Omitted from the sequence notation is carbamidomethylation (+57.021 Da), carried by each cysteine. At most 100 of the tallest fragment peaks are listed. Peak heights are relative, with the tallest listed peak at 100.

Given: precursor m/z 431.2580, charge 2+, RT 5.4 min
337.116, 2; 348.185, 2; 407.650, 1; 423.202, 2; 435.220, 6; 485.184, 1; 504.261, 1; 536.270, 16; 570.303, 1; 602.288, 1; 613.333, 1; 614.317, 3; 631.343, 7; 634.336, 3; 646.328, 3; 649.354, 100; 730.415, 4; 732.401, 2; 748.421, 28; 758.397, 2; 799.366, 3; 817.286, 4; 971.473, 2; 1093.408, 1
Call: IVLTSSNK, 99%
PTMs: none; Formula: C37H68N10O13; Theoretical neutral mass: 860.4967 Da; Precursor mass error: +5.5 ppm; Matched intensity: 83%; Bond coverage: 5 of 7; Precursor neutral mass: 860.501 Da; Residues the ladder does not order: S6-K8
Fragment ions: 348.19 -> y3; 435.22 -> y4; 536.27 -> y5; 631.34 -> y6-H2O; 649.35 -> y6; 730.42 -> y7-H2O; 748.42 -> y7

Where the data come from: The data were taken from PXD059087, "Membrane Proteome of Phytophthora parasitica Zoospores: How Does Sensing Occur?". This one is from Phytophthora nicotianae. Sample conditions: material: zoospore flagella membrane fraction; time: zoospore stage; medium: V8 liquid medium, then 2% water agar for 7 days, zoospores released in water; extract: membrane-enriched (Mem-PER), SDS-PAGE gel band in-gel tryptic digest. Enzyme used for proteolysis: trypsin. Source instrument: timsTOF Pro.